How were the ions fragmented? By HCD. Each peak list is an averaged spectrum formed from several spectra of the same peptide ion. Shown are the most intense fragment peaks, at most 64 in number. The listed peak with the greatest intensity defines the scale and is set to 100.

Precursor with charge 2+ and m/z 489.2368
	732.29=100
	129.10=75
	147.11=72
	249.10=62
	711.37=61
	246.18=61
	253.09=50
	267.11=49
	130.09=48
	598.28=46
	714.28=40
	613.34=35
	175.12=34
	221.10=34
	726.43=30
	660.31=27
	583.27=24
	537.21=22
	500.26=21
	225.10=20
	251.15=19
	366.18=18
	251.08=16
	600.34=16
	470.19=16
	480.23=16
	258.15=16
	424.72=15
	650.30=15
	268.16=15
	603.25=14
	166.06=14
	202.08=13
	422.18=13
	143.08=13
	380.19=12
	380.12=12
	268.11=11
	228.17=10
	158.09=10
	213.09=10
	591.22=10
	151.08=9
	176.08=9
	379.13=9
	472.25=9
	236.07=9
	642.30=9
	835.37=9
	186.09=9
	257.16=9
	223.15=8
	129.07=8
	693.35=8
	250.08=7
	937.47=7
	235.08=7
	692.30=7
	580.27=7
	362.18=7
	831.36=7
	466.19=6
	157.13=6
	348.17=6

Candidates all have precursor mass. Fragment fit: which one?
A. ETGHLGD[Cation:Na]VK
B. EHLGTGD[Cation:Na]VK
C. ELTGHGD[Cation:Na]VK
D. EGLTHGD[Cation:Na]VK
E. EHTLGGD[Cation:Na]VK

Option B. The b and y ions that match come to 6 for A, 9 for B, 5 for C, 5 for D and 7 for E.

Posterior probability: 99%
Assignments: y1-H2O = 129.10, y1-NH3 = 130.09, y1 = 147.11, internal HL-CO = 223.15, y2-H2O = 228.17, y2 = 246.18, b2-H2O = 249.10, internal HL = 251.15, b2 = 267.11, b3-H2O = 362.18, b3 = 380.19, y8++ = 424.72, p-H2O++ = 480.23, y6-H2O = 580.27, y6 = 598.28, y7 = 711.37, b7-H2O = 714.28, b7 = 732.29, b8 = 831.36